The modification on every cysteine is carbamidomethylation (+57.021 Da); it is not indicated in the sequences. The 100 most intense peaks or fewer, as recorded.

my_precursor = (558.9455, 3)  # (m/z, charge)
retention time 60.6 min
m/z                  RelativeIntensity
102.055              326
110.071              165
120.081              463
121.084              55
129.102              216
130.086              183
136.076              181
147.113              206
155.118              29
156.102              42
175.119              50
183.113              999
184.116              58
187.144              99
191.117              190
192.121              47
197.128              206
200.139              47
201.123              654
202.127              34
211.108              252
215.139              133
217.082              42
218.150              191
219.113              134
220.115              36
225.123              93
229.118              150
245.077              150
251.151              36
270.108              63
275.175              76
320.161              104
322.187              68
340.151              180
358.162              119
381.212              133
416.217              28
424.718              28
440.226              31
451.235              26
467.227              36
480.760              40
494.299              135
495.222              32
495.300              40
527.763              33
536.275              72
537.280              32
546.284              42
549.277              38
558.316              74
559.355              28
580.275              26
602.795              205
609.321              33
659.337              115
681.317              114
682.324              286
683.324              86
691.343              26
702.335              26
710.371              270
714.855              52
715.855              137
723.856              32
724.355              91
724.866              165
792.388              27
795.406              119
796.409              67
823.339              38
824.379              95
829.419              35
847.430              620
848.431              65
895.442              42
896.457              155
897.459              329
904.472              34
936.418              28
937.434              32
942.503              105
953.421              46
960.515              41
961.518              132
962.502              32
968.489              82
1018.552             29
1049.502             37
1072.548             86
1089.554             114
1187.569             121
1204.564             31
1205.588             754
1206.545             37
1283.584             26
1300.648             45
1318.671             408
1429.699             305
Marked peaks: y1 at 147.113, y2 at 218.150, y3 at 381.212, y4 at 494.299, y5 at 609.321, y6 at 710.371, y7 at 847.430, y8 at 960.515, y8++ at 480.760, y9 at 1089.554, y10++ at 602.795, y11++ at 659.337, y12++ at 723.856, b2 at 229.118, b3 at 358.162, y1-H2O at 129.102, y1-NH3 at 130.086, y2-H2O at 200.139, y7-H2O at 829.419, y8-H2O at 942.503, y9-H2O++ at 536.275, y10-NH3 at 1187.569, y11-NH3 at 1300.648, y12-NH3 at 1429.699, y12-H2O++ at 714.855, b2-H2O at 211.108, b3-H2O at 340.151, a1 at 102.055, a2 at 201.123, internal TD at 217.082, internal DE at 245.077, internal LH at 251.151, internal LHTD at 467.227, internal DELH at 495.222, Imm-H at 110.071, Imm-Y at 136.076, a2 M+1 at 202.127, y4 M+1 at 495.300, y7 M+1 at 848.431
Peptide matches:
#1 EVELDELHTDIYAK 99%
Mass error: -0.1 ppm
Intensity explained: 45%
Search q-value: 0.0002
Source protein: Pyruvate dehydrogenase E1 component subunit alpha (Pdha2, Q9W4H4)
Location: 359-372
Protein's organism: Drosophila melanogaster
Neutral mass: 1673.815 Da
Order not fixed by the main ion series: E1-V2

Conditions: Species of origin: Drosophila melanogaster. Sample conditions: strain: w1118; material: sperm from seminal vesicles; time: 7 days old; medium: cornmeal medium. Protein digestion was performed with trypsin. Mass spectrometer: Q Exactive.